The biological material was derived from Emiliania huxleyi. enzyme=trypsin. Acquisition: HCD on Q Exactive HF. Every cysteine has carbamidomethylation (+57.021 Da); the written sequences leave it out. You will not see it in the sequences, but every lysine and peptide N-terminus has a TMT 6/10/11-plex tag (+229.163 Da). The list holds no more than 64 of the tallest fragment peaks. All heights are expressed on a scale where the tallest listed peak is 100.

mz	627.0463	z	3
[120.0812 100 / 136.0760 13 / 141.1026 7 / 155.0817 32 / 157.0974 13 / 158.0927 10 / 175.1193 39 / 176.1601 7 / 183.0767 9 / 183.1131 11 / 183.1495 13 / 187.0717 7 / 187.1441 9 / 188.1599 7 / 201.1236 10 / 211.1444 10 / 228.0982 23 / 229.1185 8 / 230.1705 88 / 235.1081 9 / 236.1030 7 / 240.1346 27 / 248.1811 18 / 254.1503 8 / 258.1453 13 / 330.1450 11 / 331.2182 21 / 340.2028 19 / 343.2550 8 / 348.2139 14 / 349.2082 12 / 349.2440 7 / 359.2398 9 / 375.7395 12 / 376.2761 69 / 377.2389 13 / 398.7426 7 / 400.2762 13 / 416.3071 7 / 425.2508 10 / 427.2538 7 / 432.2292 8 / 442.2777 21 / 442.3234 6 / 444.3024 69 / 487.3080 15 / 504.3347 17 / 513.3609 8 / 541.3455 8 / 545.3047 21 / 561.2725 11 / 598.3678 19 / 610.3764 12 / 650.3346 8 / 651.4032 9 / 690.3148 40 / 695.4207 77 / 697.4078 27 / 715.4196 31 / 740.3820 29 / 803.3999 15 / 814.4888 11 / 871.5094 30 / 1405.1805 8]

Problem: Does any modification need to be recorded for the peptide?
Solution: Nope.

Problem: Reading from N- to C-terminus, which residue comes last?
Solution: R = arginine.

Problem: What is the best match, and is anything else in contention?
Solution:
1. TLPSSVGVTLPGVGPLR	0.99

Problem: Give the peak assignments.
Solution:
230.1705 → intact tag
695.4207 → y(7)+
444.3024 → b(2)+
175.1193 → y(1)+
715.4196 → b(5)+
871.5094 → b(7)+
240.1346 → internal GVT-H2O
697.4078 → b(5)-H2O+
331.2182 → b(1)+
442.2777 → y(4)+
598.3678 → y(6)+
348.2139 → y(7)++
258.1453 → internal GVT
610.3764 → b(4)-H2O+
814.4888 → b(6)+
425.2508 → y(4)-NH3+
158.0927 → y(1)-NH3+
513.3609 → a(3)+
254.1503 → internal PGV
416.3071 → a(2)+
Probably co-isolated: SDEEIIDATMGELAR [z=3] - y(3)+ 359.2398, b(2)+ 432.2292, y(5)+ 545.3047, b(3)+ 561.2725, b(4)+ 690.3148, b(5)+ 803.3999